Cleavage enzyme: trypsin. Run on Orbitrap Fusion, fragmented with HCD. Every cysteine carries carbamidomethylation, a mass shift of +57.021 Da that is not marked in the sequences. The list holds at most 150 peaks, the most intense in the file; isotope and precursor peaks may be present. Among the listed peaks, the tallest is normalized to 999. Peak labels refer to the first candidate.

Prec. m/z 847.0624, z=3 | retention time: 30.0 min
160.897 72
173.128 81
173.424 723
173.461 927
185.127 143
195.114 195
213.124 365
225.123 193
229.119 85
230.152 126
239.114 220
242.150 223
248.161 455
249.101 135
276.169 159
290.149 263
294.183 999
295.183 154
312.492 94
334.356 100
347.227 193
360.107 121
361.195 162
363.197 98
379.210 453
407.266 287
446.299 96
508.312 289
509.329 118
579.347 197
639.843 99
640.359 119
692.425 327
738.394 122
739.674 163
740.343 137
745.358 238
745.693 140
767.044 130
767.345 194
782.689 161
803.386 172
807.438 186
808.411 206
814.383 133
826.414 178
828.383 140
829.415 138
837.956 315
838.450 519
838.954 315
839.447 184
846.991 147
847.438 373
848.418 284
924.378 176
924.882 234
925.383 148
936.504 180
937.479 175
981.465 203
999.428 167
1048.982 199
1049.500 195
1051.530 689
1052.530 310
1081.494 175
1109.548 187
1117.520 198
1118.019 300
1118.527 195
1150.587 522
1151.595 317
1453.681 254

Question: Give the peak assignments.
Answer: y2 = 294.183; y3 = 407.266; y4 = 508.312; y5 = 579.347; y6 = 692.425; y8 = 936.504; y9 = 1051.530; y10 = 1150.587; y11^2 = 639.843; b2 = 242.150; b3 = 379.210; b8 = 999.428; b15^2 = 924.378; y2-18 = 276.169; b2-17 = 225.123; b3-18 = 361.195; DED internal = 360.107; y2+i = 295.183; b15^2+i = 924.882; b15^2+2i = 925.383; y9+i = 1052.530; y10+i = 1151.595

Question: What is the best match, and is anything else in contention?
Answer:
  IQHTM(ox)EENM(ox)DKVDEDIATLFK: confident, 99%

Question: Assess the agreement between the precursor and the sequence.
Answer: The deviation from the calculated m/z of 847.0612 is +1.4 ppm.